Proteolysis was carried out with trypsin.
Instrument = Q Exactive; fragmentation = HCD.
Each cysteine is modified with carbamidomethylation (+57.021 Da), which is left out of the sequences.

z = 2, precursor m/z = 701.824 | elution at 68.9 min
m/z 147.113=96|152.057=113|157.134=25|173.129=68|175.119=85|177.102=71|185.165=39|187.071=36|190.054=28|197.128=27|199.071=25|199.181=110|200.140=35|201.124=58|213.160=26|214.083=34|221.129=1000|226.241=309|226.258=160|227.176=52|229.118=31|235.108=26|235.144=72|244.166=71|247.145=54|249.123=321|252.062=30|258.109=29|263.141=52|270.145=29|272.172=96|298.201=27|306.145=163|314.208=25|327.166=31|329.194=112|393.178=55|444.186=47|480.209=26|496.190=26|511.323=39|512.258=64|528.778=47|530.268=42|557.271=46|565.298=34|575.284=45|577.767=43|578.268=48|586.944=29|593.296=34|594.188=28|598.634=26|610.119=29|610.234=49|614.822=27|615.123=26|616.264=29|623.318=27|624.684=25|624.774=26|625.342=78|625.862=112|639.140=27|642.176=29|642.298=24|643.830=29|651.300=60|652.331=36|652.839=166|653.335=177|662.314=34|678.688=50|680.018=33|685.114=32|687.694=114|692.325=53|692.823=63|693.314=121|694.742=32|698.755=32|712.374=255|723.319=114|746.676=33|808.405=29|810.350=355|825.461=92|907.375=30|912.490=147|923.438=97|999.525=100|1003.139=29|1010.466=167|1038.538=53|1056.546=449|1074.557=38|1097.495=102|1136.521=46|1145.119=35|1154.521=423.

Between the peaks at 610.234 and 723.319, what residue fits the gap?
The interval measures 113.085 and matches leucine or isoleucine (L/I), residue mass 113.084.

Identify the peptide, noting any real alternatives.
1) TFGSSLSLNS[Phospho]GPR	confident, 99%

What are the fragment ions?
173.13: internal-SL-CO
175.12: y1
201.12: internal-SL
221.13: a2
249.12: b2
272.17: y2
306.15: b3
314.21: internal-LSL
329.19: y3
393.18: b4
480.21: b5
496.19: y4
512.26: y5-H3PO4
528.78: y11-H3PO4++
565.30: a6
575.28: b6-H2O
577.77: y11++
578.27: y11++ isotope
593.30: b6
610.23: y5
625.34: y6-H3PO4
642.30: y12-H2O++
651.30: y12++
652.84: precursor-H3PO4++
653.34: precursor-H3PO4++ isotope
662.31: b7-H2O
692.82: precursor-H2O++
693.31: precursor-NH3++
712.37: y7-H3PO4
723.32: y6
810.35: y7
825.46: y8-H3PO4
912.49: y9-H3PO4
923.44: y8
999.53: y10-H3PO4
1010.47: y9
1056.55: y11-H3PO4
1097.50: y10
1136.52: y11-H2O
1154.52: y11

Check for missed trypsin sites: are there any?
Missed sites: 0.

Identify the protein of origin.
leucine--tRNA ligase (AT9943_LOCUS3502, A0A7G2E046), residues 261 to 273 (shared; other genes: 5).

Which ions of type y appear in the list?
y1, y2, y3, y4, y5, y6, y7, y8, y9, y10, y11 and y12.

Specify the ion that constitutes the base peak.
m/z: 221.129 | Ion: a2 | Description: the first 2 residues (TF), charge 1+, minus CO